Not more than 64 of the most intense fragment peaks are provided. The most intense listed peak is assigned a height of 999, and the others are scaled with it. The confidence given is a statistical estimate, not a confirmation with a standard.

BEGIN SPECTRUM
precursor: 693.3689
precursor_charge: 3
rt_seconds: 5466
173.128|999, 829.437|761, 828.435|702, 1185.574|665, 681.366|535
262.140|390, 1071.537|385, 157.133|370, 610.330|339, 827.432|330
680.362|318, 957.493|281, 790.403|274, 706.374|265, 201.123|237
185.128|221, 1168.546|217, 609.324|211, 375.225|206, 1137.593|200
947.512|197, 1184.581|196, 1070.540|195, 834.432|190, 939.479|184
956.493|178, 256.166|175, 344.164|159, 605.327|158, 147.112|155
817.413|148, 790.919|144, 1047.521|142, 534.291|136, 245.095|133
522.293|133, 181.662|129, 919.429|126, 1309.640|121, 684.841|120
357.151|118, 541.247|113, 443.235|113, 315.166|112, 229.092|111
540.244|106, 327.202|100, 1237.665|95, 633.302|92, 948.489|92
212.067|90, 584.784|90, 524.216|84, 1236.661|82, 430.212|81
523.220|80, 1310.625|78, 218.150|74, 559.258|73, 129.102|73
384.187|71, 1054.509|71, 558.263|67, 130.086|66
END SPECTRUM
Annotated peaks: 157.133 = a2 | 790.403 = y14^2 | 706.374 = y7 | 201.123 = y2-NH3 | 185.128 = b2 | 1137.593 = y10 | 947.512 = y9 | 834.432 = y8 | 256.166 = b3 | 344.164 = internal PM[+15.9949]V | 605.327 = y6 | 147.112 = y1 | 817.413 = y8-NH3 | 534.291 = y5 | 443.235 = internal PM[+15.9949]VV | 315.166 = internal AAAT | 327.202 = b4 | 1237.665 = y11+i | 633.302 = internal PM[+15.9949]VVW[+3.9949] | 1236.661 = y11 | 218.150 = y2 | 129.102 = y1-H2O | 130.086 = y1-NH3
Best hit: ALAAATPM[+15.9949]VVW[+3.9949]LQTASTQAK
Confidence in the match: probable, 90%
Chemical formula: C91H152N24O29S
Theoretical neutral mass: 2077.0878 Da
Precursor error: -1.4 ppm
Bond coverage: 13 of 19
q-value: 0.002
Source protein: PPE family immunomodulator PPE68 (PPE68, P9WHW9)

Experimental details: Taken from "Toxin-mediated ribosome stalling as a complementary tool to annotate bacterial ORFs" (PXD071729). The sample was sourced from Mycobacterium tuberculosis H37Rv. The proteins had been digested by trypsin. The peptides were measured on Orbitrap Eclipse.